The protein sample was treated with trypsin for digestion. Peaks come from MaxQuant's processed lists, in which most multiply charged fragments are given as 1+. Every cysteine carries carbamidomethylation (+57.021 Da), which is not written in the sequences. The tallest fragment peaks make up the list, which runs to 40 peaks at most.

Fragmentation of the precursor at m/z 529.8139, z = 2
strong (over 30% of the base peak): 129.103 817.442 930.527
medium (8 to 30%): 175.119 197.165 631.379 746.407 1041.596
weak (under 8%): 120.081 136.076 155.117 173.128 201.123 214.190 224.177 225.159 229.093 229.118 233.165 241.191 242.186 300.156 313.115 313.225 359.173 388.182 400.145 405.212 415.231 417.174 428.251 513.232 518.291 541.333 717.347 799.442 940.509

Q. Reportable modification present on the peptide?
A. The answer is no.

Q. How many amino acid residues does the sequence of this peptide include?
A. 9 residues.

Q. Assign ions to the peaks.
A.
y1 +R	175.12
y3 +TE	405.21
y4 +L	518.29
y5 +L	631.38
y6 +D	746.41
y7 +A	817.44
y8 +L	930.53
b2 +KL	242.19
b3 +A	313.23
b4 +D	428.25
b5 +L	541.33
y3-NH3	388.18
b2-H2O	224.18
b2-NH3	225.16
a2	214.19
int DL-CO	201.12
int DL	229.12
int LAD	300.16

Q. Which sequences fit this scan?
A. KLADLLTER
Estimated confidence: confident, 99%
Also possible: none

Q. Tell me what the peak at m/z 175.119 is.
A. Identity of m/z 175.119: y1 - the last residue (R), charge 1+.

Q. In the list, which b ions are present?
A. b2, b3, b4 and b5.

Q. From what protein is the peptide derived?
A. Tetratricopeptide repeat protein 4-like (LOC113494185, A0A7E5VIU9, Trichoplusia ni), residues 347 to 355.